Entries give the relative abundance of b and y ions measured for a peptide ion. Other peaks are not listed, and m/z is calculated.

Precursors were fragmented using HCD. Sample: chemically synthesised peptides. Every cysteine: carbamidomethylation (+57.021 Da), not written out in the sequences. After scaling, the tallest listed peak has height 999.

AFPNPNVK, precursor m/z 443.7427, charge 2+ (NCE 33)
668.373 / 509 [y6+]
571.320 / 290 [y5+]
457.277 / 999 [y4+]
360.224 / 50 [y3+]
334.690 / 360 [y6++]
246.181 / 70 [y2+]
219.113 / 80 [b2+]
147.113 / 100 [y1+]

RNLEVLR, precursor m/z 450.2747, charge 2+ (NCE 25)
743.441 / 539 [y6+]
725.430 / 999 [b6+]
629.398 / 140 [y5+]
612.346 / 589 [b5+]
516.314 / 50 [y4+]
513.278 / 519 [b4+]
387.271 / 410 [y3+]
384.235 / 50 [b3+]
288.203 / 40 [y2+]
175.119 / 969 [y1+]

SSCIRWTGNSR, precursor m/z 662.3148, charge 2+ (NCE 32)
1149.511 / 250 [b10+]
1062.479 / 290 [b9+]
948.436 / 140 [b8+]
891.414 / 160 [b7+]
790.366 / 120 [b6+]
720.342 / 999 [y6+]
618.799 / 70 [y10++]
604.287 / 390 [b5+]
575.283 / 160 [y9++]
534.263 / 480 [y5+]
531.743 / 30 [b9++]
495.267 / 190 [y8++]
448.186 / 60 [b4+]
438.725 / 70 [y7++]
433.215 / 320 [y4+]
376.194 / 50 [y3+]
335.102 / 380 [b3+]
262.151 / 140 [y2+]
175.119 / 490 [y1+]
175.071 / 110 [b2+]

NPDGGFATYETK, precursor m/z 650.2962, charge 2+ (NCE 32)
1088.490 / 839 [y10+]
973.463 / 959 [y9+]
916.441 / 410 [y8+]
859.420 / 310 [y7+]
712.351 / 889 [y6+]
641.314 / 999 [y5+]
593.275 / 849 [y11++]
540.266 / 490 [y4+]
377.203 / 290 [y3+]
327.130 / 200 [b3+]
248.160 / 849 [y2+]
212.103 / 480 [b2+]
147.113 / 799 [y1+]

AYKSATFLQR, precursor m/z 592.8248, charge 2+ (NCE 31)
950.542 / 250 [y8+]
822.447 / 999 [y7+]
735.415 / 280 [y6+]
664.378 / 180 [y5+]
563.330 / 80 [y4+]
557.306 / 90 [y9++]
521.272 / 30 [b5+]
475.775 / 589 [y8++]
450.235 / 90 [b4+]
416.262 / 50 [y3+]
363.203 / 40 [b3+]
303.178 / 30 [y2+]
235.108 / 60 [b2+]
175.119 / 70 [y1+]

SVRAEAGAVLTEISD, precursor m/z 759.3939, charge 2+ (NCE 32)
1331.680 / 10 [y13+]
1297.711 / 80 [b13+]
1184.627 / 879 [b12+]
1055.584 / 180 [b11+]
954.537 / 480 [b10+]
841.453 / 999 [b9+]
742.384 / 639 [b8+]
692.875 / 30 [b14++]
677.335 / 10 [y6+]
671.347 / 50 [b7+]
614.326 / 60 [b6+]
592.817 / 50 [b12++]
564.251 / 20 [y5+]
543.289 / 90 [b5+]
528.296 / 180 [b11++]
477.772 / 140 [b10++]
463.203 / 20 [y4+]
421.230 / 320 [b9++]
371.696 / 120 [b8++]
343.209 / 30 [b3+]
334.161 / 140 [y3+]
221.077 / 380 [y2+]
187.108 / 10 [b2+]
134.045 / 60 [y1+]

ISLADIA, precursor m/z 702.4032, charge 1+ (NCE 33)
613.356 / 74 [b6+]
502.287 / 21 [y5+]
500.271 / 999 [b5+]
389.203 / 32 [y4+]
385.245 / 379 [b4+]
318.166 / 21 [y3+]
314.207 / 305 [b3+]
203.139 / 126 [y2+]
201.123 / 831 [b2+]